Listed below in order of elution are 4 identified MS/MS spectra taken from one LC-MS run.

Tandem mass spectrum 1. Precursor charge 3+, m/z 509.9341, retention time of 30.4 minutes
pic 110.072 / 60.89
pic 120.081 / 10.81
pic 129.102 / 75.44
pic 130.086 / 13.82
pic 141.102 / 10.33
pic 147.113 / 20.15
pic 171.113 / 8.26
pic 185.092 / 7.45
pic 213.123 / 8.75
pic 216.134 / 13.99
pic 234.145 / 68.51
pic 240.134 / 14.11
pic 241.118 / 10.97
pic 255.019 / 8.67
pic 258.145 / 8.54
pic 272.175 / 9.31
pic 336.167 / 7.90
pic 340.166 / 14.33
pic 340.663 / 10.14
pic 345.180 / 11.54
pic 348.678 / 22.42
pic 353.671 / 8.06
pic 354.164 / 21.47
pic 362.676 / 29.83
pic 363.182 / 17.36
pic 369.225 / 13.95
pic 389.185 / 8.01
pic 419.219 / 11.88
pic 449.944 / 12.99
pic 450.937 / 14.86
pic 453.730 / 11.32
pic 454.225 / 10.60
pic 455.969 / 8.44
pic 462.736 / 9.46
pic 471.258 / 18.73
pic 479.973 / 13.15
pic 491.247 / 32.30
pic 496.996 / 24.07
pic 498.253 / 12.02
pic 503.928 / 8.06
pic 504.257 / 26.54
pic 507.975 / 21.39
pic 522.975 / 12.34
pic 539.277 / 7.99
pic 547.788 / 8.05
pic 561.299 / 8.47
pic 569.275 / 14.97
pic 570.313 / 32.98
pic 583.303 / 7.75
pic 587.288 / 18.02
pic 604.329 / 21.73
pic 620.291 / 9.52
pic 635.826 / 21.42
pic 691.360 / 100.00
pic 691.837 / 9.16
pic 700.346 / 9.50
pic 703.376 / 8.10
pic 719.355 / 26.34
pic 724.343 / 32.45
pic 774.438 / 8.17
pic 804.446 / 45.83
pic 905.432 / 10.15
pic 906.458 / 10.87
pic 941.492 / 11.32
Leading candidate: KEMPTHLSLGAESK
Reliability: 99%
Mods: none | Formula: C65H110N18O22S | Precursor neutral mass: 1526.780 Da
Assigned peaks: 110.072: immonium H, 129.102: y1-H2O, 130.086: y1-NH3, 147.113: y1, 171.113: internal-LG, 216.134: y2-H2O, 234.145: y2, 240.134: b2-H2O, 241.118: b2-NH3, 258.145: b2, 336.167: internal-PTH, 345.180: y3-H2O, 353.671: b6-H2O²⁺, 354.164: b6-NH3²⁺, 362.676: b6²⁺, 363.182: y3, 389.185: b3, 419.219: b7²⁺, 453.730: b8-H2O²⁺, 454.225: b8-NH3²⁺, 462.736: b8²⁺, 471.258: y9²⁺, 491.247: y5, 503.928: parent-H2O³⁺, 504.257: parent-NH3³⁺, 539.277: b10-NH3²⁺, 547.788: b10²⁺, 561.299: y11-H2O²⁺, 569.275: b5-H2O, 570.313: y11²⁺, 583.303: b11²⁺, 587.288: b5, 604.329: y6, 635.826: y12²⁺, 691.360: y7, 691.837: y13-NH3²⁺, 700.346: y13²⁺, 724.343: b6, 804.446: y8, 906.458: b8-H2O, 941.492: y9

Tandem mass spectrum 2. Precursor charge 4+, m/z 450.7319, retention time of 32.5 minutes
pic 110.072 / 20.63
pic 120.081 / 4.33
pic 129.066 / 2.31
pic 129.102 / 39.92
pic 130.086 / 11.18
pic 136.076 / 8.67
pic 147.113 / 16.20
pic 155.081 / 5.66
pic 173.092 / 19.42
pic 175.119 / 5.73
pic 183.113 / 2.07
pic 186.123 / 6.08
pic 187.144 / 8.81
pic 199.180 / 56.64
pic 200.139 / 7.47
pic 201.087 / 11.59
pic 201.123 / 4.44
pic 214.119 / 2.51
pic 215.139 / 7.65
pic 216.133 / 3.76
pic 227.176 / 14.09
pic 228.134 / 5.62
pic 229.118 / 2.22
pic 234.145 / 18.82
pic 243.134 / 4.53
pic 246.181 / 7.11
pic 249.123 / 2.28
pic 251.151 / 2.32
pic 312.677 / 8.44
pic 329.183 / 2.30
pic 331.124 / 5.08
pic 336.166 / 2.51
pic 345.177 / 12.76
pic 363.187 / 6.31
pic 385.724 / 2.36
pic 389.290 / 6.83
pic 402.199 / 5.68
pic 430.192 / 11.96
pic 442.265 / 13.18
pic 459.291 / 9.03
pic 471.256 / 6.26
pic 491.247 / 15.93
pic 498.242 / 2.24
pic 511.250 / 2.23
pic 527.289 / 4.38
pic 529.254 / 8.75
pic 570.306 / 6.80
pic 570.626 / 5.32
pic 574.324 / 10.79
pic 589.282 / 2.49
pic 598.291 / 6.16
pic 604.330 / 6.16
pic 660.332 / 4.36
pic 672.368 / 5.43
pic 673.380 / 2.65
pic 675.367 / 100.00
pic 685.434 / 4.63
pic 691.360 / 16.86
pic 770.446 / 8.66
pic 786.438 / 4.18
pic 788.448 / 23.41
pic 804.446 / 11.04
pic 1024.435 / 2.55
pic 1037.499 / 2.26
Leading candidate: QQKEM[Oxidation]PTHLSLGAESK
Reliability: 99%
Mods: oxidation on M5 | Formula: C75H126N22O27S | Precursor neutral mass: 1798.898 Da
Assigned peaks: 110.072: immonium H, 129.102: y1-H2O, 130.086: y1-NH3, 147.113: y1, 173.092: y3-H2O²⁺, 216.133: y2-H2O, 234.145: y2, 249.123: b4-NH3²⁺, 329.183: internal-SLGA, 336.166: internal-PTH, 345.177: y3-H2O, 363.187: y3, 471.256: y9²⁺, 491.247: y5, 570.306: y11²⁺, 604.330: y6, 691.360: y7, 786.438: y8-H2O, 804.446: y8

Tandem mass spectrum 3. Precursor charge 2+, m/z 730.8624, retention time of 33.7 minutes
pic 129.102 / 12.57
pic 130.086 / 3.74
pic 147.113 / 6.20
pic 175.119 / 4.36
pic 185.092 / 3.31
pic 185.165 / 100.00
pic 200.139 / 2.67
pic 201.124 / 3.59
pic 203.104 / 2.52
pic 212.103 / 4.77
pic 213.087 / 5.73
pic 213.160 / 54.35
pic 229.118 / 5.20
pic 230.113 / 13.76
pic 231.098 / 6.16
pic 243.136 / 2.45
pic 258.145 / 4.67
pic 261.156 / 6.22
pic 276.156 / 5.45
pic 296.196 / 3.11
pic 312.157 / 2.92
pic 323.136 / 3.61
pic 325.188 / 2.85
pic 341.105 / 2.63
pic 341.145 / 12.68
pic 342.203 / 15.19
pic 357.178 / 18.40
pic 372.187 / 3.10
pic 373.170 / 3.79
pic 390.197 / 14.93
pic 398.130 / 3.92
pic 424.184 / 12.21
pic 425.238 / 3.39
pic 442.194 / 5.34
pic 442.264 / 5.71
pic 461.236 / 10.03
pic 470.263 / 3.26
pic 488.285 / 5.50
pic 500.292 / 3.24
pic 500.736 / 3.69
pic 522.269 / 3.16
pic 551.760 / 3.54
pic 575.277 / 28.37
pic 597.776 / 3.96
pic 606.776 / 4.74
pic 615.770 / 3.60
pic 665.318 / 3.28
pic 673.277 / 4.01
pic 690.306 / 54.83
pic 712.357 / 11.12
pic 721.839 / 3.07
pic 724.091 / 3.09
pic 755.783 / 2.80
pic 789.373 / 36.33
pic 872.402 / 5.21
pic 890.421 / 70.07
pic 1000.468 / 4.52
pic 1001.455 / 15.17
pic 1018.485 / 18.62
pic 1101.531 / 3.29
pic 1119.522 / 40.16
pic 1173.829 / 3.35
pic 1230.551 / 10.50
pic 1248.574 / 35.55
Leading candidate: LVETQTVDNANEK
Reliability: 90%
Mods: none | Formula: C60H101N17O25 | Precursor neutral mass: 1459.710 Da
Assigned peaks: 129.102: y1-H2O, 130.086: y1-NH3, 147.113: y1, 185.165: a2, 201.124: internal-TV, 203.104: internal-ET-CO, 212.103: internal-TQ-H2O, 213.087: internal-ET-H2O, 213.160: b2, 229.118: internal-VE, 230.113: internal-TQ, 231.098: internal-ET, 258.145: y2-H2O, 276.156: y2, 342.203: b3, 372.187: y3-H2O, 373.170: y3-NH3, 390.197: y3, 425.238: b4-H2O, 461.236: y4, 500.736: y9-H2O²⁺, 551.760: y10-NH3²⁺, 575.277: y5, 665.318: y12-H2O²⁺, 673.277: y6-NH3, 690.306: y6, 789.373: y7, 890.421: y8, 1000.468: y9-H2O, 1001.455: y9-NH3, 1018.485: y9, 1119.522: y10, 1230.551: y11-H2O, 1248.574: y11

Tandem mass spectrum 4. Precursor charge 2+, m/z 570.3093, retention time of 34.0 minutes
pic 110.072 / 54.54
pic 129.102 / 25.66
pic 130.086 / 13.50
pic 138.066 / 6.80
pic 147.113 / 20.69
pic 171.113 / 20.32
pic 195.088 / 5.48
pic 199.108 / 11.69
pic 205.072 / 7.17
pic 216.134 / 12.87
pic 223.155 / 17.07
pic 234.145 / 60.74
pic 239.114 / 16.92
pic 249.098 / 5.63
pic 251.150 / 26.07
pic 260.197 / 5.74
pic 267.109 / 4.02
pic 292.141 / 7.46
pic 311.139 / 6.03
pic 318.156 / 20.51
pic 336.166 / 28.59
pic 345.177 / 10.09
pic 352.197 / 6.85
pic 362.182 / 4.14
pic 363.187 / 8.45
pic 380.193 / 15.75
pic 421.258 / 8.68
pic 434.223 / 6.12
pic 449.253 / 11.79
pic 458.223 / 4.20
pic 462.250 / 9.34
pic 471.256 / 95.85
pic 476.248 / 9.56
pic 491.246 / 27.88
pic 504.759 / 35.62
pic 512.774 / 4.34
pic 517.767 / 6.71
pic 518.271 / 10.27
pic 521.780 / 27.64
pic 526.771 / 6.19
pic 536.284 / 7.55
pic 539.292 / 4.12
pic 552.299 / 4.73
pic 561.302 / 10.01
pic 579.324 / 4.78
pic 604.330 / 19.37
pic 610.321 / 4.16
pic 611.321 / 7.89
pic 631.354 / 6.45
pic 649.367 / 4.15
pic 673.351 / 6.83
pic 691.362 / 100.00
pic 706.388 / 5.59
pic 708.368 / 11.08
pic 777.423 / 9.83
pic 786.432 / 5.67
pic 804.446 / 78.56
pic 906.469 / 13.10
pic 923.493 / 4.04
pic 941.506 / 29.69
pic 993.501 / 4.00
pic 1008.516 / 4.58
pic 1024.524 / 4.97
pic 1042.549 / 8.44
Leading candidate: PTHLSLGAESK
Reliability: 99%
Mods: none | Formula: C49H82N14O17 | Precursor neutral mass: 1138.604 Da
Assigned peaks: 110.072: immonium H, 129.102: y1-H2O, 130.086: y1-NH3, 147.113: y1, 171.113: a2, 199.108: b2, 216.134: y2-H2O, 223.155: internal-HL-CO, 234.145: y2, 239.114: internal-TH, 251.150: internal-HL, 318.156: b3-H2O, 336.166: b3, 345.177: y3-H2O, 352.197: internal-THL, 363.187: y3, 421.258: a4, 434.223: y4, 449.253: b4, 462.250: y9-H2O²⁺, 471.256: y9²⁺, 491.246: y5, 512.774: y10-H2O²⁺, 518.271: b5-H2O, 521.780: y10²⁺, 536.284: b5, 561.302: parent-H2O²⁺, 604.330: y6, 631.354: b6-H2O, 649.367: b6, 673.351: y7-H2O, 691.362: y7, 706.388: b7, 777.423: b8, 786.432: y8-H2O, 804.446: y8, 906.469: b9, 923.493: y9-H2O, 941.506: y9, 993.501: b10, 1042.549: y10

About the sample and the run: Origin (species): Homo sapiens. Fragmentation method: HCD.